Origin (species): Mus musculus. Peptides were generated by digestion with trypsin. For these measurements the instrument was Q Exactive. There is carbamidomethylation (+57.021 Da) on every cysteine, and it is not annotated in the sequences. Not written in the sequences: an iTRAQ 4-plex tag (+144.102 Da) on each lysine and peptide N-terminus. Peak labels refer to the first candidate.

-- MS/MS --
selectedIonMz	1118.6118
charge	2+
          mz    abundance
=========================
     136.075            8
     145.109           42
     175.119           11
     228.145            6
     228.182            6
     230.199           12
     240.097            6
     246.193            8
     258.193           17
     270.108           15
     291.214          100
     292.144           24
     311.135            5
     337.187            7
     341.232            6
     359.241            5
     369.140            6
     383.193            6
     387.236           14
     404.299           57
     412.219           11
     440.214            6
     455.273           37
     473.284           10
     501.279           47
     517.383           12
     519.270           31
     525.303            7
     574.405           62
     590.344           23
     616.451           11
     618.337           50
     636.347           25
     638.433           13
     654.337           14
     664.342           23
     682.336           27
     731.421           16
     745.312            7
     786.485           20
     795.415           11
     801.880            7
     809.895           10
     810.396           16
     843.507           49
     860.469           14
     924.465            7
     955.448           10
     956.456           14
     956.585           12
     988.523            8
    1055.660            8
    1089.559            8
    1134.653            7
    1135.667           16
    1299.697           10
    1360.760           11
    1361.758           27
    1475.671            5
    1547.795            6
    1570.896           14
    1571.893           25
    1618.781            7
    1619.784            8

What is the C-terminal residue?
K (lysine).

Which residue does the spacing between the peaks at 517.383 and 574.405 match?
The gap comes to 57.022. The residue that fits is glycine (G), residue mass 57.021.

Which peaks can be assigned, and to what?
291.21 y1, 574.41 y4, 404.30 y2, 618.34 b4-CH4SO, 843.51 y7, 145.11 cleaved tag, 455.27 b3-CH4SO, 519.27 b3, 682.34 b4, 292.14 b1, 786.49 y6, 731.42 b5-CH4SO, 270.11 GPD internal, 860.47 b6-CH4SO, 654.34 a4, 956.59 y8, 517.38 y3, 795.42 b5, 988.52 b7-CH4SO, 136.08 imm(Y), 1055.66 y9, 924.47 b6, 383.19 IGPD internal, 341.23 b2-CH4SO, 1547.80 b12

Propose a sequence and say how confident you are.
M(ox)LNYIEQEVIGPDGLIK
Estimated probability: 0.99

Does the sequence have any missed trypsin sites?
It has none.

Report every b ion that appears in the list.
b1, b3, b4, b5, b6 and b12.

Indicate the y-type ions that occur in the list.
y1, y2, y3, y4, y6, y7, y8 and y9.